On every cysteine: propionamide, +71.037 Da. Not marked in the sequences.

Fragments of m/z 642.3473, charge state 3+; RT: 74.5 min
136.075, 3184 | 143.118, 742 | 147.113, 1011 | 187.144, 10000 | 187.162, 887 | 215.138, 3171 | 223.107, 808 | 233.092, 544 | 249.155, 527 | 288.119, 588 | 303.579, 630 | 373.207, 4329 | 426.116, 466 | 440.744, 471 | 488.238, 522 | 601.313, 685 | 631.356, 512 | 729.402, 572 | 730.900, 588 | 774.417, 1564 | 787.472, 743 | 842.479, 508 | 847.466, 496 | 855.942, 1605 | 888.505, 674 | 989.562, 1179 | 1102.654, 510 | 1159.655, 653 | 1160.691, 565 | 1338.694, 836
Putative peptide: TLYSEATGLFIKLDPEK - very high
Elemental formula: C89H141N19O28
Calculated monoisotopic mass: 1924.0193 Da
Explained intensity: 76%
Protein match: Acyl-coenzyme A thioesterase THEM4 (THEM4, A1A4L1)
Location: 218-234
Taxon: Bos taurus
Observed mass: 1924.020 Da
Peak labels: y1 (147.11), y3 (373.21), y4 (488.24), y5 (601.31), y6 (729.40), y8 (989.56), y9 (1102.65), y10 (1159.66), y13 2+ (730.90), y14 2+ (774.42), y15 2+ (855.94), b2 (215.14), a2 (187.14), int(SEA) (288.12), immonium Y (136.08)

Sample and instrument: Organism: Bos taurus. Experimental condition: strain: German Holstein; material: kidney cortex and medulla; medium: total mixed ration, 15% crude protein. Protease used: trypsin. Spectrometer: Q Exactive HF.